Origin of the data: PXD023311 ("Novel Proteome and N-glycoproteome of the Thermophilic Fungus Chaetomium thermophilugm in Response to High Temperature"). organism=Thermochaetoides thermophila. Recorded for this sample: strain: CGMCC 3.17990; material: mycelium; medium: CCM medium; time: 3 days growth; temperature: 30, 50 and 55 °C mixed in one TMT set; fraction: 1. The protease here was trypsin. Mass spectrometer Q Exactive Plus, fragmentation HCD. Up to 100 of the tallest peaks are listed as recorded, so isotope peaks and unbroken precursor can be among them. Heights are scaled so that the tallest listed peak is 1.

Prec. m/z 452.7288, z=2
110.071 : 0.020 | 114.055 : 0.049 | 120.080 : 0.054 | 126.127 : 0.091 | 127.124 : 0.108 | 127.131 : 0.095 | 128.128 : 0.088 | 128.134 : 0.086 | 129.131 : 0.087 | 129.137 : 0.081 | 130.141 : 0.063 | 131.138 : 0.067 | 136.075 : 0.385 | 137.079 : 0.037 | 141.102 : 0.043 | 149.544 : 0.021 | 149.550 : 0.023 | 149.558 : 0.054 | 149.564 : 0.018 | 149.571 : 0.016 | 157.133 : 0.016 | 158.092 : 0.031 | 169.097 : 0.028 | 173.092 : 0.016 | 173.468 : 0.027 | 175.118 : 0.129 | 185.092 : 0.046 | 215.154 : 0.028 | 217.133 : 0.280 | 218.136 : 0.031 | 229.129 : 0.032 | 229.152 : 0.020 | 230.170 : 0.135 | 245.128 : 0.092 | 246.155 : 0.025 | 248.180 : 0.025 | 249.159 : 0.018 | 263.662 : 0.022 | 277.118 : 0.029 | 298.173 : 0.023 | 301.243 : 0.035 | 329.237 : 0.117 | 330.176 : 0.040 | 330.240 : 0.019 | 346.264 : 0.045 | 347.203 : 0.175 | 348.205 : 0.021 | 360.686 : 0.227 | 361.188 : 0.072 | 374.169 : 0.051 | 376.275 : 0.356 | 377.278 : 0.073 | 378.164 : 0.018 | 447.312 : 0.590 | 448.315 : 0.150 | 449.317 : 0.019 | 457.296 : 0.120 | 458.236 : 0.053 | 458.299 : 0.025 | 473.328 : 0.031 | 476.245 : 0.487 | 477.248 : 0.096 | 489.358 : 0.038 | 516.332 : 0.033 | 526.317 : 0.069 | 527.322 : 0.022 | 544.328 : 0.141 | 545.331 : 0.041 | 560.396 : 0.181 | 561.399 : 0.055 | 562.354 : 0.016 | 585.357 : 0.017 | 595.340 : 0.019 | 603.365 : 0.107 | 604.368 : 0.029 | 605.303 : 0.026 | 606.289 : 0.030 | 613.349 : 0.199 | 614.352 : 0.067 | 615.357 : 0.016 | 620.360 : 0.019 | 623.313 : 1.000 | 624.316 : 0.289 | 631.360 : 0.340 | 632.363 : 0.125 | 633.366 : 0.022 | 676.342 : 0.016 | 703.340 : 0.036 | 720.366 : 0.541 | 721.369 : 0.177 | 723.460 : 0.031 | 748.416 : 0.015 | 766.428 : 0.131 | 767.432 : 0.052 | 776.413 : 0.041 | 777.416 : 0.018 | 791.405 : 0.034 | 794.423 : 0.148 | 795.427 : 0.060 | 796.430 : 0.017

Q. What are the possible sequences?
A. [Acetyl]-AAPFETAR
ID confidence: almost certain
Close rivals: none found

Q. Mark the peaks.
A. b1 114.055 | imm(F) 120.080 | reporter ion 126.127 | reporter ion 127.124 | reporter ion 127.131 | reporter ion 128.128 | reporter ion 128.134 | reporter ion 129.131 | reporter ion 129.137 | reporter ion 130.141 | reporter ion 131.138 | int(AP-CO) 141.102 | y1-NH3 158.092 | int(AP) 169.097 | int(TA) 173.092 | y1 175.118 | b2 185.092 | int(PF-CO) 217.133 | int(PF-CO) 13C 218.136 | y2-NH3 229.129 | int(PF) 245.128 | y2 246.155 | int(FE) 277.118 | y3-NH3 330.176 | y3 347.203 | y3 13C 348.205 | y6++ 360.686 | y6++ 13C 361.188 | int(PFE) 374.169 | int(FET) 378.164 | y4-H2O 458.236 | y4 476.245 | y4 13C 477.248 | y5-H2O 605.303 | y5-NH3 606.289 | y5 623.313 | y5 13C 624.316 | y6-NH3 703.340 | y6 720.366 | y6 13C 721.369 | y7 791.405
Likely interfering peptide: [TMT6plex]-VQSSYLAK[TMT6plex] [z=3] - y1 376.275 | y2 447.312 | b2 457.296 | b3 544.328 | y3 560.396 | b4 631.360 | y4 723.460 | b5 794.423